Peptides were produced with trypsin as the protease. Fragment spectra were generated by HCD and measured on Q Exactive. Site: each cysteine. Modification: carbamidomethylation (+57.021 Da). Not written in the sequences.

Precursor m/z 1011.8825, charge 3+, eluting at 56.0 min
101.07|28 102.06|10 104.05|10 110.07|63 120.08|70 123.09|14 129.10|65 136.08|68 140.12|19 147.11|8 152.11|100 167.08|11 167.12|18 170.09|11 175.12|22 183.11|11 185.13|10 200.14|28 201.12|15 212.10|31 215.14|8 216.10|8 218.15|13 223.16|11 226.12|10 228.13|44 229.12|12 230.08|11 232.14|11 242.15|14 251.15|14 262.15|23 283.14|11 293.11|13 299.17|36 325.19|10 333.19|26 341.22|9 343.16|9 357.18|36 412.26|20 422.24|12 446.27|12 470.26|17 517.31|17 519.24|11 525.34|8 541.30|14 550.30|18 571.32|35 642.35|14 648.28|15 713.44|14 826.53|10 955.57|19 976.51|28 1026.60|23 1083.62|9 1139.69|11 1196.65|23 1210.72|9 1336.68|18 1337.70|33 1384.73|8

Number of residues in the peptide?
Residues: 29.

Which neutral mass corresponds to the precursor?
Neutral mass = 3 × (m/z − 1.00728) = 3032.626 Da.

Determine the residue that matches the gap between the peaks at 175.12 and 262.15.
Observed difference: 87.03. Matching residue: serine (S). Residue mass: 87.03.

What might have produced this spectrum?
DIQLATPPQVGAPATEYAALAELK[+68.0262]AIASR (0.99)

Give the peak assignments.
101.07: Imm-Q
102.06: Imm-E
136.08: Imm-Y
175.12: y1
201.12: a2
226.12: internal GAP
228.13: internal VGA
229.12: b2
262.15: y2
325.19: internal PQV
333.19: y3
357.18: b3
422.24: internal PPQV
446.27: y4
470.26: b4
517.31: y5
541.30: b5
550.30: internal PPQVGA
642.35: b6
713.44: y6
826.53: y7
955.57: y8
1026.60: y9
1139.69: y10
1196.65: y23 2+
1210.72: y11